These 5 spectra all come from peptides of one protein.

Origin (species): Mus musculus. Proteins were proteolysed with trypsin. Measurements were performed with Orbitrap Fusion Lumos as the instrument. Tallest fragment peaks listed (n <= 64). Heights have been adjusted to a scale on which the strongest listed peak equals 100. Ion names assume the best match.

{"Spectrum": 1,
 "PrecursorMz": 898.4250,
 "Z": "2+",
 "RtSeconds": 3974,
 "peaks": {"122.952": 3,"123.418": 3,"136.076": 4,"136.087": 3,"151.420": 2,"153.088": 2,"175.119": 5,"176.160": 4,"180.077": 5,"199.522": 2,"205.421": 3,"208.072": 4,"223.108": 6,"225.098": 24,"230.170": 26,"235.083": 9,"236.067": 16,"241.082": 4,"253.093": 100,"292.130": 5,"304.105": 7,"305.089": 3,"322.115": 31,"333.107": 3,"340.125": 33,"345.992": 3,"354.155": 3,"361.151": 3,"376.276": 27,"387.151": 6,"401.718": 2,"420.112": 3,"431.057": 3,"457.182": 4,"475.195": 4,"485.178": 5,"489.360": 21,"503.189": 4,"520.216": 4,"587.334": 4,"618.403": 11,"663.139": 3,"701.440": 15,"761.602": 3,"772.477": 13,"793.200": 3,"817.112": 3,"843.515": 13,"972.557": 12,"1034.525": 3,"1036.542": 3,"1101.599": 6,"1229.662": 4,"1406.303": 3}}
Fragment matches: 376.276: y1 | 489.360: y2 | 618.403: y3 | 253.093: b2 | 340.125: b3 | 503.189: b4 | 701.440: y4-CH4SO | 772.477: y5-CH4SO | 843.515: y6-CH4SO | 972.557: y7-CH4SO | 1101.599: y8-CH4SO | 1229.662: y9-CH4SO | 235.083: b2-H2O | 322.115: b3-H2O | 485.178: b4-H2O | 225.098: a2 | 475.195: a4 | 292.130: int. YQ | 387.151: int. QEE | 136.076: imm. Y | 230.170: tag ion
Leading candidate: DHSYQEEAAM[+15.9949]ELK[+229.1629]
Reliability: 99%

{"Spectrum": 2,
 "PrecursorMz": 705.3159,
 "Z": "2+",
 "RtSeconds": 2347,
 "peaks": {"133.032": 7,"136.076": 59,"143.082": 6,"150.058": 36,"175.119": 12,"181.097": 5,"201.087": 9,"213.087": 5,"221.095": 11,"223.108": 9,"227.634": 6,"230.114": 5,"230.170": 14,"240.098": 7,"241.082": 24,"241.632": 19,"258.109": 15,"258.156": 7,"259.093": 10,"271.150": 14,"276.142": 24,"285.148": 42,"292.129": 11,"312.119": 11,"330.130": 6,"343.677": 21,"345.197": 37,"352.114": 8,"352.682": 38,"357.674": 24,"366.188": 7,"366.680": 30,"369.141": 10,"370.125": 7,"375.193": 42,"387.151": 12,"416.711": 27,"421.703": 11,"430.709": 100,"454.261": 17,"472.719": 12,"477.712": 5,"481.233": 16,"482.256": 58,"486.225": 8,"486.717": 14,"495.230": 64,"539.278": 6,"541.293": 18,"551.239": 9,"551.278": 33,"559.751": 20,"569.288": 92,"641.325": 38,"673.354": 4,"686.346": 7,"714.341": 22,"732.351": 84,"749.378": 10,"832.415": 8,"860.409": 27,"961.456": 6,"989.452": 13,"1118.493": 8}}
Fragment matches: 150.058: y1 | 221.095: y2 | 292.129: y3 | 345.197: b1 | 482.256: b2 | 569.288: b3 | 732.351: b4 | 860.409: b5 | 430.709: b5++ | 989.452: b6 | 495.230: b6++ | 1118.493: b7 | 559.751: b7++ | 551.278: b3-H2O | 714.341: b4-H2O | 421.703: b5-H2O++ | 486.225: b6-H2O++ | 486.717: b6-NH3++ | 551.239: b7-NH3++ | 454.261: a2 | 541.293: a3 | 832.415: a5 | 961.456: a6 | 143.082: int. AA | 201.087: int. EA | 230.114: int. QE-CO | 240.098: int. QE-H2O | 241.082: int. EE-H2O | 258.109: int. QE | 259.093: int. EE | 312.119: int. EEA-H2O | 330.130: int. EEA | 369.141: int. QEE-H2O | 387.151: int. QEE | 136.076: imm. Y | 230.170: tag ion
Leading candidate: [+229.1629]-DHSYQEEAAM
Reliability: 99%

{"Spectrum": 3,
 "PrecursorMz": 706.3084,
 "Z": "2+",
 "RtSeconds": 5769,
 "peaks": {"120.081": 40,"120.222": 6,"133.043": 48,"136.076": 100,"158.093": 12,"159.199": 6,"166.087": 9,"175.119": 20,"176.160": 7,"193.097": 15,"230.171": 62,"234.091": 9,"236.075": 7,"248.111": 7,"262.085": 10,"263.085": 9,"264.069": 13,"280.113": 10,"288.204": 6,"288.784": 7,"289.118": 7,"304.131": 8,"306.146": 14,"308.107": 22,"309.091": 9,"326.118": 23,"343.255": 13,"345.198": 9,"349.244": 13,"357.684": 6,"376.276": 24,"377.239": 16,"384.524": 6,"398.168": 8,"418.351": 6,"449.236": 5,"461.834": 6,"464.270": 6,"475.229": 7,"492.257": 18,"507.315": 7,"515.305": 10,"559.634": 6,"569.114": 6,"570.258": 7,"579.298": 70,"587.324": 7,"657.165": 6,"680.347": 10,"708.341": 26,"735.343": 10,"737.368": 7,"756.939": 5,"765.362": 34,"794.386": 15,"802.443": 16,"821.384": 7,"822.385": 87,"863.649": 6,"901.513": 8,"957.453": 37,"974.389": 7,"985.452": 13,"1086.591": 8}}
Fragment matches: 166.087: y1 | 326.118: y2 | 377.239: b1 | 464.270: b2 | 579.298: b3 | 708.341: b4 | 765.362: b5 | 822.385: b6 | 985.452: b7 | 308.107: y2-H2O | 349.244: a1 | 680.347: a4 | 737.368: a5 | 794.386: a6 | 957.453: a7 | 234.091: int. TC[+57.0215]-CO | 262.085: int. TC[+57.0215] | 120.081: imm. F | 133.043: imm. C(cam) | 136.076: imm. Y | 230.171: tag ion
Leading candidate: [+229.1629]-FSDEGGYTC[+57.0215]F
Reliability: 99%

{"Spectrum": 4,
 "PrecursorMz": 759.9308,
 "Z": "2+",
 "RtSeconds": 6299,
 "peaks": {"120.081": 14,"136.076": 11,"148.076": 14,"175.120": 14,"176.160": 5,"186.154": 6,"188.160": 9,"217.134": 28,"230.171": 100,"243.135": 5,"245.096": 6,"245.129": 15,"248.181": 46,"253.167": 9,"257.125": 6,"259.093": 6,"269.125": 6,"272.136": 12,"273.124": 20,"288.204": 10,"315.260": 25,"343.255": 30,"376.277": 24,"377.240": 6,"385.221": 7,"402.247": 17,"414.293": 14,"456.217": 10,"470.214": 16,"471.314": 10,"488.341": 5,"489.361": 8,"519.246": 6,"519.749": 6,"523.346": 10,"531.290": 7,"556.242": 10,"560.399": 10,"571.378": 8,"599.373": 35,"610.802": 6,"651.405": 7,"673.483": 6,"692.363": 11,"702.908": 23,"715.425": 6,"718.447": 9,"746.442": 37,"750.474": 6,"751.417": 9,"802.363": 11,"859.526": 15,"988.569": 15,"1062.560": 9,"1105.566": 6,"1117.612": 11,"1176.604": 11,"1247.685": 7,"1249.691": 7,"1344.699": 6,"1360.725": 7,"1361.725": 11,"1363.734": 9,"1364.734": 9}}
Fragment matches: 402.247: y3 | 531.290: y4 | 1105.566: y9 | 1176.604: y10 | 343.255: b1 | 414.293: b2 | 471.314: b3 | 599.373: b4 | 746.442: b5 | 859.526: b6 | 988.569: b7 | 1117.612: b8 | 272.136: y2-NH3 | 385.221: y3-NH3 | 315.260: a1 | 571.378: a4 | 718.447: a5 | 751.417: p-NH3++ | 257.125: int. AGQ | 519.246: int. FLEE | 120.081: imm. F | 230.171: tag ion
Leading candidate: [+229.1629]-LAGQFLEELRN
Reliability: 99%

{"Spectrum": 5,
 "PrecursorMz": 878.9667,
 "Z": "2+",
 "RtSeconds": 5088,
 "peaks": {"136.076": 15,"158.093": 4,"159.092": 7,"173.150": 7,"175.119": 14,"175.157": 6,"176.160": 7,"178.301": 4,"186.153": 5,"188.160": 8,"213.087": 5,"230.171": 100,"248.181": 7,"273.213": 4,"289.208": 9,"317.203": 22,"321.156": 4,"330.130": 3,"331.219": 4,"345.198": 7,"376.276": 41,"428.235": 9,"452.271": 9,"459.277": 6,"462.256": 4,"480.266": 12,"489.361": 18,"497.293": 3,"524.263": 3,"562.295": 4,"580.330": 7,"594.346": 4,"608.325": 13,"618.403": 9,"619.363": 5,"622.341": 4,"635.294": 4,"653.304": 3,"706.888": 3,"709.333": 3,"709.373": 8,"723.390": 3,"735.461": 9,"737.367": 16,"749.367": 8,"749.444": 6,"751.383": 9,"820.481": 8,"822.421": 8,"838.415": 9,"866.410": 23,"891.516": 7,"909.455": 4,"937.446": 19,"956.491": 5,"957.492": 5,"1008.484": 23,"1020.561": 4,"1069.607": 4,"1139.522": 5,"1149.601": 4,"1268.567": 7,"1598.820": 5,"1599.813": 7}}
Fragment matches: 376.276: y1 | 489.361: y2 | 618.403: y3 | 749.444: y4 | 820.481: y5 | 891.516: y6 | 1020.561: y7 | 1149.601: y8 | 317.203: b1 | 480.266: b2 | 608.325: b3 | 737.367: b4 | 866.410: b5 | 937.446: b6 | 1008.484: b7 | 1139.522: b8 | 1268.567: b9 | 462.256: b2-H2O | 289.208: a1 | 452.271: a2 | 580.330: a3 | 709.373: a4 | 838.415: a5 | 909.455: a6 | 330.130: int. EEA | 136.076: imm. Y | 230.171: tag ion
Leading candidate: [+229.1629]-SYQEEAAMELK[+229.1629]
Reliability: 99%

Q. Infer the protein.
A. Myelin-oligodendrocyte glycoprotein (Mog, Q61885).

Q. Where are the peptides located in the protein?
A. FSDEGGYTCF (118-127), DHSYQEEAAM (130-139), DHSYQEEAAMELK (130-142), SYQEEAAMELK (132-142), LAGQFLEELRN (234-244).

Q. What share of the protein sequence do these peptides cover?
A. Coverage 14% (34/246 residues).